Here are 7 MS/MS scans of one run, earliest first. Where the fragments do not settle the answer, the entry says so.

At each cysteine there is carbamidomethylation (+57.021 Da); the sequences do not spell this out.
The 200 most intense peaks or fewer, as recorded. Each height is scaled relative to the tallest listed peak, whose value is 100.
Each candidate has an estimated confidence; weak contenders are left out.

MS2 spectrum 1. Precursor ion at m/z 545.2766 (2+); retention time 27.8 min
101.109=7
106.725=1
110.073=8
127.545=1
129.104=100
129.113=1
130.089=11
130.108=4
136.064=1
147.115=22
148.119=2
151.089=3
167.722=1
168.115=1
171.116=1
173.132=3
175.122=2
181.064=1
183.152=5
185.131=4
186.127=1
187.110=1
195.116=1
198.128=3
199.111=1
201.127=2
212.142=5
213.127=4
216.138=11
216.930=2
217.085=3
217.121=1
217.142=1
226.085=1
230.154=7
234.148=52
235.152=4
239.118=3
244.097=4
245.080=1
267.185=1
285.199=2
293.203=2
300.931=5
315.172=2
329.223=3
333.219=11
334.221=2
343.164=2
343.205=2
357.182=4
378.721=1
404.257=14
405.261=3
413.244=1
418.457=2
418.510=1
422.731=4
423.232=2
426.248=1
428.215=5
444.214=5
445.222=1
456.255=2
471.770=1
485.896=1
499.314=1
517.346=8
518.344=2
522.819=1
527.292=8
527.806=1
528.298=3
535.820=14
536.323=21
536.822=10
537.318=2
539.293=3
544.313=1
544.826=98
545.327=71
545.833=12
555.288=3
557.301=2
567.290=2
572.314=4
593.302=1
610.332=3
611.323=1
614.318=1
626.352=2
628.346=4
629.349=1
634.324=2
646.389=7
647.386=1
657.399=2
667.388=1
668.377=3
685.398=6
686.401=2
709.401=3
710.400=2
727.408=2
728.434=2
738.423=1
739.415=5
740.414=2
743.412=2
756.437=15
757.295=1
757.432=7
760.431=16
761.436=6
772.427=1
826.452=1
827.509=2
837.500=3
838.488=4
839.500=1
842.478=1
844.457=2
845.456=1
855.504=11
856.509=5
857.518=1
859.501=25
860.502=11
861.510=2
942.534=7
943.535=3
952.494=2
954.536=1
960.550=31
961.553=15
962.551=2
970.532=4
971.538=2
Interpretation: unassigned

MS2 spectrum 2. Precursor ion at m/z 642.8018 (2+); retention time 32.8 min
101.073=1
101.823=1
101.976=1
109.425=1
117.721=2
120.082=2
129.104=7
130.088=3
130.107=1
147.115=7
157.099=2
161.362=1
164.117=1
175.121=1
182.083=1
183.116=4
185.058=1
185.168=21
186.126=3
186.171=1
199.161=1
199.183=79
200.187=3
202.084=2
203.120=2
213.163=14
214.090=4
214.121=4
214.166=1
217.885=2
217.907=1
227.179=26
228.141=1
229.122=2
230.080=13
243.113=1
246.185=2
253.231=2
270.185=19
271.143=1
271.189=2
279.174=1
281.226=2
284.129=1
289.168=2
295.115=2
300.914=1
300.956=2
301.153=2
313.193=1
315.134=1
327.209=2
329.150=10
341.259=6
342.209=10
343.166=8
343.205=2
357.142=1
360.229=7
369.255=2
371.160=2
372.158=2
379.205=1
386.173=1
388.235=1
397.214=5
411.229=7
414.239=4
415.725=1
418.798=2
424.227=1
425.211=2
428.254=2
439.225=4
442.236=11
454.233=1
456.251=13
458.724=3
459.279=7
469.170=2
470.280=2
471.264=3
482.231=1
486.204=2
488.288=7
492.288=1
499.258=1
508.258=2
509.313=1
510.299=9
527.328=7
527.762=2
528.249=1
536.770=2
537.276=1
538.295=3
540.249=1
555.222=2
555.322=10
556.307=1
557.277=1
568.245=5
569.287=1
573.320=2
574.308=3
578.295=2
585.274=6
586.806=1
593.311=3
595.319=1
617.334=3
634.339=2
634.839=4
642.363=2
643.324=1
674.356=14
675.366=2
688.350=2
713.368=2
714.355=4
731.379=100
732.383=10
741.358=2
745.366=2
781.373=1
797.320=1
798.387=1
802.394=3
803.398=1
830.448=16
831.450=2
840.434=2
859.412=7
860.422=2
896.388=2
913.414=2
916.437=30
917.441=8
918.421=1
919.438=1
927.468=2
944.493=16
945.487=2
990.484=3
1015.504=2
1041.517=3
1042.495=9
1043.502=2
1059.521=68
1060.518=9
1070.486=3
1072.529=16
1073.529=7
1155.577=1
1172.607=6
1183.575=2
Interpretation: no reliable match

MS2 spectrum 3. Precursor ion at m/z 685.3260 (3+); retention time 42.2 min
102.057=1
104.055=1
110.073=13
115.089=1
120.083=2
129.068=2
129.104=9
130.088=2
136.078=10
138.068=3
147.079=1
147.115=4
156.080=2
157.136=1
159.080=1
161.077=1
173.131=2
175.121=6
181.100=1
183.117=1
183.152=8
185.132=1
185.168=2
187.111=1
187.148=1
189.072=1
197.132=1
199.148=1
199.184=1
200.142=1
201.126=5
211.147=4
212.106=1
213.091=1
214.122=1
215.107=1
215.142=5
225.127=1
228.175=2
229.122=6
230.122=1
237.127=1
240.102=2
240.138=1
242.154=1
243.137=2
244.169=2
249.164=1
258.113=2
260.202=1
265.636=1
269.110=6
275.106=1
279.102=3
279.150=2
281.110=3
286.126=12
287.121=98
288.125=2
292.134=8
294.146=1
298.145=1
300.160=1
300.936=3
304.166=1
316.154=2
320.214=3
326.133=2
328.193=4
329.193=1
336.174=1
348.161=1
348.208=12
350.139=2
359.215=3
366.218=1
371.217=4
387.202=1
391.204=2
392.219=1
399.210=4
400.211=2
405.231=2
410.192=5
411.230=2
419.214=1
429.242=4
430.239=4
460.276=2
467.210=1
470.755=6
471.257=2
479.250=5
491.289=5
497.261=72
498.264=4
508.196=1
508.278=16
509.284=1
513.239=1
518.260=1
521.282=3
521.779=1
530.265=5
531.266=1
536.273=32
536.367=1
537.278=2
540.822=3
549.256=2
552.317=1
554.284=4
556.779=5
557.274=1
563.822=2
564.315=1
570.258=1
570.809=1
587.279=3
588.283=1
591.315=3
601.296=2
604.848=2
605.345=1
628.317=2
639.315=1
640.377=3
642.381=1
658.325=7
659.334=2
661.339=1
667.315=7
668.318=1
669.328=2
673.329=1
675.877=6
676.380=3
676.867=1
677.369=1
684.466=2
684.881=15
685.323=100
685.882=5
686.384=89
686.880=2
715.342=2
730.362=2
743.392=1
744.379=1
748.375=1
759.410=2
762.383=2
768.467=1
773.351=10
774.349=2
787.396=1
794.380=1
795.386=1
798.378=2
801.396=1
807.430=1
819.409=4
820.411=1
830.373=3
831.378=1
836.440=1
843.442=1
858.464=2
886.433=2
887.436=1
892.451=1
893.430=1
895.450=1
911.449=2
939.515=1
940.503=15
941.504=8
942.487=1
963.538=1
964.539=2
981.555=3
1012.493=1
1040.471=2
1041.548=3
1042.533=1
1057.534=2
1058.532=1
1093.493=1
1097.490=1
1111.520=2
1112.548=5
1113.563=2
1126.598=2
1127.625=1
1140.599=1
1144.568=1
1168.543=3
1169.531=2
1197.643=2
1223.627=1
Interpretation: unidentified

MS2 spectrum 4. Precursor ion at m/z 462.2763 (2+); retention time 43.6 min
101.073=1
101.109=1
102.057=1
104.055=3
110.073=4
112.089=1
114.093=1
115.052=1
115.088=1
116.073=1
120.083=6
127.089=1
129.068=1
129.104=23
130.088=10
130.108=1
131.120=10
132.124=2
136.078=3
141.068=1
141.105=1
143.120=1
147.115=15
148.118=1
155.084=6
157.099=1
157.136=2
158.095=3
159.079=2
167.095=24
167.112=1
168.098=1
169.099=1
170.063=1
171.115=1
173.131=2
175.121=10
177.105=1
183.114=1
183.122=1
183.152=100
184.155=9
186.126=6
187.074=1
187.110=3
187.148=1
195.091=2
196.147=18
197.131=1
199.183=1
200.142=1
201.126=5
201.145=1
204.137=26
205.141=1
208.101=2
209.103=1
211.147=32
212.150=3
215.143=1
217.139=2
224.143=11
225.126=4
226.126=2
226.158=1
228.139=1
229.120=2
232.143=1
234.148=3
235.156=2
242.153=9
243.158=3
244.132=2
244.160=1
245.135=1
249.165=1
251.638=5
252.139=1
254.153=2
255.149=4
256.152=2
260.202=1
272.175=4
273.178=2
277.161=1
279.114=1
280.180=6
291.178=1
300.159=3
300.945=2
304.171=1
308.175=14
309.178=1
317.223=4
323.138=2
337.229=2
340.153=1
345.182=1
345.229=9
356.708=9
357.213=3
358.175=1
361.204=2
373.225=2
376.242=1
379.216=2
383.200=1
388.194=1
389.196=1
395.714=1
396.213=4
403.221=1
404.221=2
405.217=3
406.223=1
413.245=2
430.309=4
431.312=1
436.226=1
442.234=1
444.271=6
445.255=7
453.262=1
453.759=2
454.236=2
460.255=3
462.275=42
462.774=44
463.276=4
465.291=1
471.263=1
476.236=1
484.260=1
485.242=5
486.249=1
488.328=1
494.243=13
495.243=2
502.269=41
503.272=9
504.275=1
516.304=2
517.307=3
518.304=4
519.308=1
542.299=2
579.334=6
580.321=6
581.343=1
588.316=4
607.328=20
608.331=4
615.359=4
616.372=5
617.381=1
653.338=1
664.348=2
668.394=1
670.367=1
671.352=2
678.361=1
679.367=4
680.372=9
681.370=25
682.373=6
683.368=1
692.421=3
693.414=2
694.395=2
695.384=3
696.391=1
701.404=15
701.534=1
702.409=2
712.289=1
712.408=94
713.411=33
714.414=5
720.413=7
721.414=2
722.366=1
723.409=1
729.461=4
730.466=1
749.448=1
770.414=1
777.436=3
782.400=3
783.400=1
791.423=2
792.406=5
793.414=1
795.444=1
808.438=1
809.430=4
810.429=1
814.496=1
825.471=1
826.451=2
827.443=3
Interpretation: no peptide assigned

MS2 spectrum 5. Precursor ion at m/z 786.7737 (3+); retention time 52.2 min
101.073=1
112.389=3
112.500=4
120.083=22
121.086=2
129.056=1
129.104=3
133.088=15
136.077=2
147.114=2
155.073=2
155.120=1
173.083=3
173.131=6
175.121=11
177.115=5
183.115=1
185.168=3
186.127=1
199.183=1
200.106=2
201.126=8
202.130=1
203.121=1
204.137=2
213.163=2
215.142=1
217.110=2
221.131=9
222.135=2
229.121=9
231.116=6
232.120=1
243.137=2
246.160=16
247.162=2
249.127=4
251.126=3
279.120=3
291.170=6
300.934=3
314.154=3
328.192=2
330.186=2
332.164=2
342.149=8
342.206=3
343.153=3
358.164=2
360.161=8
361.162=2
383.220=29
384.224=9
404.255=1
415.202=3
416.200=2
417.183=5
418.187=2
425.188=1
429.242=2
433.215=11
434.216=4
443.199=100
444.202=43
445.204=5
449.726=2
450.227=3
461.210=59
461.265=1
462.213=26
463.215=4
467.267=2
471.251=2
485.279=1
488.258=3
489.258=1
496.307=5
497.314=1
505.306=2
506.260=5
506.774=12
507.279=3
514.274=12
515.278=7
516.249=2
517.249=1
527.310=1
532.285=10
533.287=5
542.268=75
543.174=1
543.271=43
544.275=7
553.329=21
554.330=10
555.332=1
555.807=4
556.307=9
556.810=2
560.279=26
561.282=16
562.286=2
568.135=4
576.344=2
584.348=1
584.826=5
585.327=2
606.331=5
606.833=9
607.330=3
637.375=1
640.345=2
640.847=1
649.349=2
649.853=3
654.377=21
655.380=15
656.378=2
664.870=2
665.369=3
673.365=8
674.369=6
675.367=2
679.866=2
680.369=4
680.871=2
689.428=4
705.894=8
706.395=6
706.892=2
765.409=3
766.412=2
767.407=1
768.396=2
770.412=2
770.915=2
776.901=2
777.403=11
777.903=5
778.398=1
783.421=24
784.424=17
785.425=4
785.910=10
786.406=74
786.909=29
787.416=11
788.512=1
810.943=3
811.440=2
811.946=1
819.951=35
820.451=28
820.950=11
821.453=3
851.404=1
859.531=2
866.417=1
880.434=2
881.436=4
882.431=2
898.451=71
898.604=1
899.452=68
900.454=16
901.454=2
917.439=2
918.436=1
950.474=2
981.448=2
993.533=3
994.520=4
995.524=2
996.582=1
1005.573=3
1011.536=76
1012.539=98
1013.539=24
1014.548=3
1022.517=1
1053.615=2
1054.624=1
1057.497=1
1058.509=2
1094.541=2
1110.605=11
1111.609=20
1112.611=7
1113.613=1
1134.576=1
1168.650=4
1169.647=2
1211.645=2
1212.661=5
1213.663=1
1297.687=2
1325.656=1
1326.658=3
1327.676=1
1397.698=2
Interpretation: none found

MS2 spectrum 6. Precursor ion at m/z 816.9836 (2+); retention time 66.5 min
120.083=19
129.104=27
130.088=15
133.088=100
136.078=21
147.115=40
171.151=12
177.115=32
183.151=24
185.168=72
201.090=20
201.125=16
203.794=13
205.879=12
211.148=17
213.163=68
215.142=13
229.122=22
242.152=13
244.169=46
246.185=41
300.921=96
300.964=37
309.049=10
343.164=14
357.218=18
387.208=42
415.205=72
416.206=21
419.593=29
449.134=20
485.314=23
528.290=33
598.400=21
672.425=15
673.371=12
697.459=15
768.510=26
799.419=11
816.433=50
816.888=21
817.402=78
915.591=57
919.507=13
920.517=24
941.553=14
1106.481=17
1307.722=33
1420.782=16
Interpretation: LVIDNYFAVLGALPK - confident, 99%
PTMs: none | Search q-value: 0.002
Peak labels: 120.083 = immonium F | 129.104 = y(1)-H2O | 130.088 = y(1)-NH3 | 136.078 = immonium Y | 147.115 = y(1) | 185.168 = a(2) | 213.163 = b(2) | 242.152 = int(LGA) | 244.169 = y(2) | 343.164 = int(IDN) | 485.314 = y(5) | 598.400 = y(6) | 768.510 = y(8) | 915.591 = y(9) | 1307.722 = y(12)

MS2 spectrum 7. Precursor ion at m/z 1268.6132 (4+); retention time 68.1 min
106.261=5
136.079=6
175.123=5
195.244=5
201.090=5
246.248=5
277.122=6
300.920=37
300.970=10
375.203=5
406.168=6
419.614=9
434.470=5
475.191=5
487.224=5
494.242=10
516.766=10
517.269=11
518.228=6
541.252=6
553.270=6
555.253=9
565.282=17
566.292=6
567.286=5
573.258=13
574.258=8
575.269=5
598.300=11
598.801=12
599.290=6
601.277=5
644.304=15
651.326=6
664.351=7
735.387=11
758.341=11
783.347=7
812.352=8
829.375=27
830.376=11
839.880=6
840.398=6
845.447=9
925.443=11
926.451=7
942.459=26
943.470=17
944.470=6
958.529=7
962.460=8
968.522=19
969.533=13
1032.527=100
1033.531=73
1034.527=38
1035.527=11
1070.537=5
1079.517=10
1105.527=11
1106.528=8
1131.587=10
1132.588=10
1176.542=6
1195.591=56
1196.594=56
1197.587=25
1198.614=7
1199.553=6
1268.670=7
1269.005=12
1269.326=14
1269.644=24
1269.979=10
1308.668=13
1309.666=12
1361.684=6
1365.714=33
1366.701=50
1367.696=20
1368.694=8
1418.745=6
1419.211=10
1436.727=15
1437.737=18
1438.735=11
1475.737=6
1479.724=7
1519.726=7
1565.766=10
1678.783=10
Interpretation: not identified

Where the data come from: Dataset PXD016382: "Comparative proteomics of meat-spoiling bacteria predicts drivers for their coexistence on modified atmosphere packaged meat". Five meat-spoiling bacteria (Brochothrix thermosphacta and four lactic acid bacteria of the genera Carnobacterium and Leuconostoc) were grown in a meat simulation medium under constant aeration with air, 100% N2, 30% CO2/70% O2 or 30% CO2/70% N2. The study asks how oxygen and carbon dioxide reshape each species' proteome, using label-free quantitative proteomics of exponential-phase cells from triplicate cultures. The sample: material: bacterial cells; medium: meat simulation medium; time: exponential growth phase. The digestion used trypsin. Recorded with HCD fragmentation (instrument: Q Exactive HF-X).